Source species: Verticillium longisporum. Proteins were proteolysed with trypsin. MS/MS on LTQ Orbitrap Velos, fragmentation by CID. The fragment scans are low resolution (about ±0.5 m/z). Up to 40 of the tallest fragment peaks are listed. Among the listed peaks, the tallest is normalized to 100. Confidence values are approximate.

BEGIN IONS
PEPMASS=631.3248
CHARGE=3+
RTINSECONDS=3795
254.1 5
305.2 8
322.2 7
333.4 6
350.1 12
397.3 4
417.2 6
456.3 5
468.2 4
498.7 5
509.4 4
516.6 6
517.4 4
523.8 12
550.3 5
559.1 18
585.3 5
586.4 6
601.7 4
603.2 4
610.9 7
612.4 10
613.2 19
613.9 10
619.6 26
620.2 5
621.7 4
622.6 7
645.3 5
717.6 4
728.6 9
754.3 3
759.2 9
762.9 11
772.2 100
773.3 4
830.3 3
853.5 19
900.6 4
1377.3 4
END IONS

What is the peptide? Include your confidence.
WYSPLEAADTLFTHIK
Est. probability: 99%
Other contenders: none close

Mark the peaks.
397.3 -> y3+ | 645.3 -> y5+ | 523.8 -> y9++ | 728.6 -> y13++ | 772.2 -> y14++ | 853.5 -> y15++ | 350.1 -> b2+ | 762.9 -> y14-H2O++ | 322.2 -> a2+ | 559.1 -> y10++ or b10-H2O++

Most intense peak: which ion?
m/z 772.2 is due to y14++, that is, the last 14 residues (SPLEAADTLFTHIK), charge 2+.